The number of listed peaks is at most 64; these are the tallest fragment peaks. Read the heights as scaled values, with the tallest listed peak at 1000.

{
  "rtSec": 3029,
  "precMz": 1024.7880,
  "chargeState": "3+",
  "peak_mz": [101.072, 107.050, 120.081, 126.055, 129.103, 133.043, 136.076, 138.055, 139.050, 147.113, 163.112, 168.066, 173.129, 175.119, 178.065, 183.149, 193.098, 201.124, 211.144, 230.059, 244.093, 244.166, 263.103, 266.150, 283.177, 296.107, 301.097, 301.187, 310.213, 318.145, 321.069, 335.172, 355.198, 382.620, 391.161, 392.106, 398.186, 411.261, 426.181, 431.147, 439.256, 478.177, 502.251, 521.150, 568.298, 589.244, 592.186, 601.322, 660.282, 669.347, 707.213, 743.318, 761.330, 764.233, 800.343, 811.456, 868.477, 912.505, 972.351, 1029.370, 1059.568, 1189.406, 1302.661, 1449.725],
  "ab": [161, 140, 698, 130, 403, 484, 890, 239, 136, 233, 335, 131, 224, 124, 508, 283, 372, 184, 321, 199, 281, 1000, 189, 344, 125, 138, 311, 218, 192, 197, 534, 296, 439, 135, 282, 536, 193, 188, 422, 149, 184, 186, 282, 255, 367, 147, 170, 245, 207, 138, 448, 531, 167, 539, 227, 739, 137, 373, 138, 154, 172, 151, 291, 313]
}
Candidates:
1. C(cam)C(cam)AEAD(cam)PPAC(cam)YATVFDQFTPLVEEPK	70%
Precursor neutral mass: 3071.342 Da
Labelled peaks: 101.072 (imm. Q) | 120.081 (imm. F) | 129.103 (y1-H2O) | 133.043 (a1) | 136.076 (imm. Y) | 147.113 (y1) | 173.129 (internal-TV-CO) | 183.149 (internal-PL-CO) | 201.124 (internal-TV) | 211.144 (internal-PL) | 244.093 (internal-AD(cam)) | 244.166 (y2) | 263.103 (internal-FD) | 266.150 (internal-PPA) | 310.213 (internal-PLV) | 321.069 (b2) | 355.198 (y3-H2O) | 391.161 (internal-FDQ) | 392.106 (b3) | 411.261 (internal-TPLV) | 426.181 (internal-PPAC(cam)) | 439.256 (internal-PLVE) | 502.251 (y4) | 521.150 (b4) | 568.298 (internal-PLVEE) | 589.244 (internal-PPAC(cam)Y) | 592.186 (b5) | 601.322 (y5) | 660.282 (internal-PPAC(cam)YA) | 764.233 (b6) | 811.456 (y7) | 912.505 (y8) | 1029.370 (b9) | 1059.568 (y9) | 1189.406 (b10) | 1302.661 (y11) | 1449.725 (y12)

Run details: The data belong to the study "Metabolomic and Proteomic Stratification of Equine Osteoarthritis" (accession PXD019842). The biological source of the sample is Equus caballus. Conditions of this sample: material: synovial fluid; extract: native (no depletion). Cleavage enzyme: trypsin. Acquisition was done on Q Exactive.